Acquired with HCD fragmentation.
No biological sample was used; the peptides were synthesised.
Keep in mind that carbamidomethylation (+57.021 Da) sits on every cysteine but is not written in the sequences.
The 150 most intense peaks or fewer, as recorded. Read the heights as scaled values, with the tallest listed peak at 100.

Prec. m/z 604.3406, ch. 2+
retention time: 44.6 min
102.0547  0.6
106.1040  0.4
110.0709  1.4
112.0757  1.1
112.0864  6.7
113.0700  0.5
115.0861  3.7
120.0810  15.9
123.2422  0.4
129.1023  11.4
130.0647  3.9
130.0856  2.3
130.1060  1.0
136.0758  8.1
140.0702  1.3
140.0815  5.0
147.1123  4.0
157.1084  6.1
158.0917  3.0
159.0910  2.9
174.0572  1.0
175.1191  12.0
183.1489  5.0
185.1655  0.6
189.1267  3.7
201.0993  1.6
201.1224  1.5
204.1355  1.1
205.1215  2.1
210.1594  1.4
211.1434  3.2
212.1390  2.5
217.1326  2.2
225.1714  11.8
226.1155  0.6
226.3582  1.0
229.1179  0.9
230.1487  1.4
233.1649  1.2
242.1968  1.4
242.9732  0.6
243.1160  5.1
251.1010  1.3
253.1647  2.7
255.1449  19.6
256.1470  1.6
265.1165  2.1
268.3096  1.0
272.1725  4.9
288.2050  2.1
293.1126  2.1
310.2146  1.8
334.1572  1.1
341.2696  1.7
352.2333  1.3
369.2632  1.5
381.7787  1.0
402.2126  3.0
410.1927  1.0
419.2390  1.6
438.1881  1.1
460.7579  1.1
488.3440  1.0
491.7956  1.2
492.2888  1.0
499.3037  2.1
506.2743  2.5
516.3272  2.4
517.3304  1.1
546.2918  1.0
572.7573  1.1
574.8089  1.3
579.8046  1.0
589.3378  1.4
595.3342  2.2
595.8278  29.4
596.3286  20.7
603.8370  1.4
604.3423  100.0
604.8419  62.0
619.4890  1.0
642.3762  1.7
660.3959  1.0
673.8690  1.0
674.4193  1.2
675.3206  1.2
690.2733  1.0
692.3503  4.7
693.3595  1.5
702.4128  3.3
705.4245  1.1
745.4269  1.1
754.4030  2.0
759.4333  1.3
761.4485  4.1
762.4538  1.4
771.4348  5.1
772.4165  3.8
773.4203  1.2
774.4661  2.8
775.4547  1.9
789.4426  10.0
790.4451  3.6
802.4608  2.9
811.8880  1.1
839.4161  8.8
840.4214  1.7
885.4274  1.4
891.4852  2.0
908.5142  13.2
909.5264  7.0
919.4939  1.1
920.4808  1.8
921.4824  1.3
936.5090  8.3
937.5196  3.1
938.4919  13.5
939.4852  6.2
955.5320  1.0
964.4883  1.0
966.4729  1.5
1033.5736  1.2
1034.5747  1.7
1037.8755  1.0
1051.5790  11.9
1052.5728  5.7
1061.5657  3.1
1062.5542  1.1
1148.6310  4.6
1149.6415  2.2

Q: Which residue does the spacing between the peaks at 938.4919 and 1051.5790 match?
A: Observed 113.0871, residue mass 113.0841, matched to leucine or isoleucine (L/I).

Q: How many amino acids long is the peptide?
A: 9 amino acid residues.

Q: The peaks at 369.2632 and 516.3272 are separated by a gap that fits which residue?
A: Gap: 147.0640 | Match: phenylalanine (F) | Residue mass: 147.0684

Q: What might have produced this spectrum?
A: RIVFWSFPR, probability 0.99

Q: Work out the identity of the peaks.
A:
604.3423,parent++
604.8419,parent++ 13C
595.8278,parent-NH3++
596.3286,parent-NH3++ 13C
255.1449,y2-NH3
120.0810,immonium F
938.4919,y7
908.5142,a7
175.1191,y1
1051.5790,y8
789.4426,b6
839.4161,y6
936.5090,b7
112.0864,immonium R-NH3
157.1084,y1-H2O
771.4348,b6-H2O
272.1725,y2
692.3503,y5
761.4485,a6
772.4165,b6-NH3
790.4451,b6 13C
702.4128,b5
937.5196,b7 13C
402.2126,y3-NH3
158.0917,y1-NH3
159.0910,immonium W
253.1647,b2-NH3
506.2743,y4
516.3272,b4
595.3342,parent-H2O++
499.3037,b4-NH3
920.4808,y7-H2O
840.4214,y6 13C
341.2696,a3
419.2390,y3
256.1470,y2-NH3 13C
693.3595,y5 13C
369.2632,b3
762.4538,a6 13C
242.1968,a2
921.4824,y7-H2O 13C
352.2333,b3-NH3
1033.5736,b8
674.4193,a5
675.3206,y5-NH3
773.4203,b6-NH3 13C
919.4939,b7-NH3
517.3304,b4 13C
334.1572,internal FW